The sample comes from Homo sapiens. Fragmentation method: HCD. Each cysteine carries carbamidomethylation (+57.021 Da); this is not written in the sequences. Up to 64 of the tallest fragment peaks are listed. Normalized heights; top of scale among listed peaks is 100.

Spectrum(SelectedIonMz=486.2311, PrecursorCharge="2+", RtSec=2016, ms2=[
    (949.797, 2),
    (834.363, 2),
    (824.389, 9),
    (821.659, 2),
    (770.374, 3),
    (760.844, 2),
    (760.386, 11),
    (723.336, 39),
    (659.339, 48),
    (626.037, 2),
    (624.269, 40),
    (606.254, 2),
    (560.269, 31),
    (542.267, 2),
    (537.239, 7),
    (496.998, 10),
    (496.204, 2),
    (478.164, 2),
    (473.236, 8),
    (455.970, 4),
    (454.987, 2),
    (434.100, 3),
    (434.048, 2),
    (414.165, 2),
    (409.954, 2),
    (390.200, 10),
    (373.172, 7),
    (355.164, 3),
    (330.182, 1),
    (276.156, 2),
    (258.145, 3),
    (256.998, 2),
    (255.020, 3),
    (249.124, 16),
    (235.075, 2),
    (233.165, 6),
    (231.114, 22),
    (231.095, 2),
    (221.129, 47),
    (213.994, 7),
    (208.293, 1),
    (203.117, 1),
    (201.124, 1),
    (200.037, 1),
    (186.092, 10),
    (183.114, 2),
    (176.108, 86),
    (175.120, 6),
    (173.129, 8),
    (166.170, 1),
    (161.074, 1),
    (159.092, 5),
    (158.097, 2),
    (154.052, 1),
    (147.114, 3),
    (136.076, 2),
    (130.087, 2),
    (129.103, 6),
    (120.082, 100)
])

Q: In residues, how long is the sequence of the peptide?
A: 8 amino acid residues.

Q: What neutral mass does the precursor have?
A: The expression (m/z − 1.00728) × 2 evaluates to 970.448 Da.

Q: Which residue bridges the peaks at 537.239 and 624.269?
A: The two peaks differ by 87.030; this matches serine (S), residue mass 87.032.

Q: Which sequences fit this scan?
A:
1) FTVSM(ox)NEK [almost certain, 99%]

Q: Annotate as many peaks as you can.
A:
- 147.114: y1
- 276.156: y2
- 390.200: y3
- 537.239: y4
- 624.269: y5
- 723.336: y6
- 824.389: y7
- 249.124: b2
- 129.103: y1-H2O
- 130.087: y1-NH3
- 258.145: y2-H2O
- 373.172: y3-NH3
- 473.236: y4-CH4SO
- 560.269: y5-CH4SO
- 606.254: y5-H2O
- 659.339: y6-CH4SO
- 760.386: y7-CH4SO
- 231.114: b2-H2O
- 330.182: b3-H2O
- 221.129: a2
- 173.129: internal TV-CO
- 183.114: internal TV-H2O
- 201.124: internal TV
- 235.075: internal SM(ox)
- 478.164: internal SM(ox)NE
- 120.082: imm F